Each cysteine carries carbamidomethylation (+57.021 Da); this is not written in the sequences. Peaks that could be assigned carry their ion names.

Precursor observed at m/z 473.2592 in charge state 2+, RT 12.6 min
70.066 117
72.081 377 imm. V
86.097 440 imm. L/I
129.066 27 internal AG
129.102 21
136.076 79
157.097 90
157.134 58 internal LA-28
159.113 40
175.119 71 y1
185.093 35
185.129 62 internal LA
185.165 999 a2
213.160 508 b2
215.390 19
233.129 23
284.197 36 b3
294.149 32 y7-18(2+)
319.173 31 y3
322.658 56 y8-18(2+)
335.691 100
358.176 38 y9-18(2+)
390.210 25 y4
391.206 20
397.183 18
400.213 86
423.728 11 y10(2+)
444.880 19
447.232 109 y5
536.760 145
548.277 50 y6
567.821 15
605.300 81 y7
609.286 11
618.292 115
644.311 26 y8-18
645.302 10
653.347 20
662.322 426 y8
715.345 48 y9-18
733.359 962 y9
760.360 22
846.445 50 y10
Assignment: VLAGGTGAGSR
Chance of being right: 99%
Alternative assignments: nothing close
Mods: none
Molecular formula: C38H68N14O14
Calculated monoisotopic mass: 944.5039 Da
Precursor mass error: -0.1 ppm
Bonds covered: 9 of 10
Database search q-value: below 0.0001
Measured neutral mass: 944.504 Da

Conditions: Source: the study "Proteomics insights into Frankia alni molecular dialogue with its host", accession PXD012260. Sample source (organism): Frankia alni ACN14a. Protease: trypsin. For these measurements the instrument was Q Exactive.